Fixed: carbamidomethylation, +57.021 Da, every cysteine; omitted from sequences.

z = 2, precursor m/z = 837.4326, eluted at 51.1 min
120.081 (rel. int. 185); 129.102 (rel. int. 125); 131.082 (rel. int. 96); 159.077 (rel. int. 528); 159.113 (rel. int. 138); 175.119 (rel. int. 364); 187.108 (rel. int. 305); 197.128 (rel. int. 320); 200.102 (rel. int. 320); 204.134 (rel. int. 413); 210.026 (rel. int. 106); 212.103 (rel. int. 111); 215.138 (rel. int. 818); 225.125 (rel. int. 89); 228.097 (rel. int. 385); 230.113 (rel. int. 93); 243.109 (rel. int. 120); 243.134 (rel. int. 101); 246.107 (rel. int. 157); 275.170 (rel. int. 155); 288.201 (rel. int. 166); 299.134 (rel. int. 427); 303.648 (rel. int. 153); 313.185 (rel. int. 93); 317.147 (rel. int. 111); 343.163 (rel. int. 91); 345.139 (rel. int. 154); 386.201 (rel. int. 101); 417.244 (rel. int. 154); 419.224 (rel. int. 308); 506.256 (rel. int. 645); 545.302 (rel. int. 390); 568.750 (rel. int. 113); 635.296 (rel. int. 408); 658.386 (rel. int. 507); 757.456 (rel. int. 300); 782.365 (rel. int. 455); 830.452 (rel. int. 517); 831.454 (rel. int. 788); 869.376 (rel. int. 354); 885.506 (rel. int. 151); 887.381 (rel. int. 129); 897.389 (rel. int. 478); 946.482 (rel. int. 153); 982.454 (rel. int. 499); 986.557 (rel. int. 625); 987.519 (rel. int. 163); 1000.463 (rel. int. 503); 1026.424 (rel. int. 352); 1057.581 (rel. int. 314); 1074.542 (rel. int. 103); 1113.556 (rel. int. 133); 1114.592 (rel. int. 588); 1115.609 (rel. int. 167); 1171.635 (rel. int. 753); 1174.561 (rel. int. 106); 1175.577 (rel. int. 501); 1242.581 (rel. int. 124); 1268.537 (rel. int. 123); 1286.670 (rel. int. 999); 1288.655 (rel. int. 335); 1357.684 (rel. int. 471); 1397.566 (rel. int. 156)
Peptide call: SASAADGGATQVLQELR (90%)
Monoisotopic mass: 1672.8380 Da; Precursor error: +7.5 ppm; Protein: Uncharacterized protein (RAM_01190, A0A9R0NQF1); Stretches of unproven order: S1-A2
Annotation: 175.119 y_1, 288.201 y_2, 417.244 y_3, 545.302 y_4, 658.386 y_5, 757.456 y_6, 885.506 y_7, 986.557 y_8, 1057.581 y_9, 1171.635 y_11, 1286.670 y_12, 1357.684 y_13, 159.077 b_2, 246.107 b_3, 317.147 b_4, 228.097 b_3-18, 299.134 b_4-18, 131.082 a_2, 212.103 int(ASA-18), 230.113 int(ASA), 345.139 int(SAAD)
Another precursor seems to contribute: EIETYHNLLEGGQEDFESSGAGK (3+, m/z 837.38): 204.134 y_2, 243.134 b_2, 275.170 y_3, 419.224 y_5, 506.256 y_6, 635.296 y_7, 782.365 y_8, 887.381 b_7, 897.389 y_9, 1000.463 b_8, 1113.556 b_9, 1268.537 y_13, 1397.566 y_14

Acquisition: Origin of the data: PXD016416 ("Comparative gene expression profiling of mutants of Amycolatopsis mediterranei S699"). The analysed material came from Amycolatopsis mediterranei S699. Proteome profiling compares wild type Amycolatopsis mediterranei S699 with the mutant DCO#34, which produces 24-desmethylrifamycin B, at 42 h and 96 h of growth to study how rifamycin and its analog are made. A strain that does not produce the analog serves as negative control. The sample: material: cells. Peptides were produced with trypsin as the protease. The instrument used was Q Exactive.